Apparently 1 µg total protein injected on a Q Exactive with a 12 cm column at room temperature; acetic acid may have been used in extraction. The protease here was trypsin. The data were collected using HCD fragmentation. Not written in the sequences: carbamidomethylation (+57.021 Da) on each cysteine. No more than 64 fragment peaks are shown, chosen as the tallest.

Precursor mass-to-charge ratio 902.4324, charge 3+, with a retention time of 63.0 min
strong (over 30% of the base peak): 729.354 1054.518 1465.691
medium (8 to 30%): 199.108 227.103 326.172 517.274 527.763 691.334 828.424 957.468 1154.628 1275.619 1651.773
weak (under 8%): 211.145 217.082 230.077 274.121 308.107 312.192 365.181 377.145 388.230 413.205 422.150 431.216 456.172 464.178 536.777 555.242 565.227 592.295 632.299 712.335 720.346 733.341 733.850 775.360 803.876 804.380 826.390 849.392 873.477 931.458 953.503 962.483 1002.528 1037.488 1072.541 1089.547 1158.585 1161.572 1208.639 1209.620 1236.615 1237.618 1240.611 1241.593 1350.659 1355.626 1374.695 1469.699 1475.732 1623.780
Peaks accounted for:
  388.230 y3
  517.274 y4
  632.299 y5
  729.354 y6
  365.181 y6 2+
  828.424 y7
  957.468 y8
  1054.518 y9
  527.763 y9 2+
  1355.626 y11
  308.107 b2
  422.150 b3
  691.334 b5
  1002.528 b8
  1089.547 b9
  1236.615 b10
  1350.659 b11
  1465.691 b12
  1651.773 b13
  826.390 b13 2+
  1037.488 b17 2+
  1623.780 a13
  199.108 int(PE-CO)
  211.145 int(PI)
  227.103 int(PE)
  230.077 int(ND)
  312.192 int(PIT)
  326.172 int(PEV)
  377.145 int(FND)
  456.172 int(PDEN)
  464.178 int(SFND)
  555.242 int(PDENV)
  1237.618 b10 13C
Assignment: FCNLRPITSFNDWPEVPDENVR
Confidence: 99%
PTMs: only the fixed ones
Monoisotopic mass: 2704.2704 Da
Error: +1.8 ppm
Backbone bonds with an ion: 15 of 21
Residues whose order the peaks leave open: F1-C2, L4-R5, P6-T8, N20-R22
Another precursor seems to contribute: SEITVNAQLEQSTEQK (2+), giving b2 217.082, b4 431.216, y5 592.295, y7 849.392, y8 962.483, y10 1161.572, y11 1275.619, y12 1374.695, y13 1475.732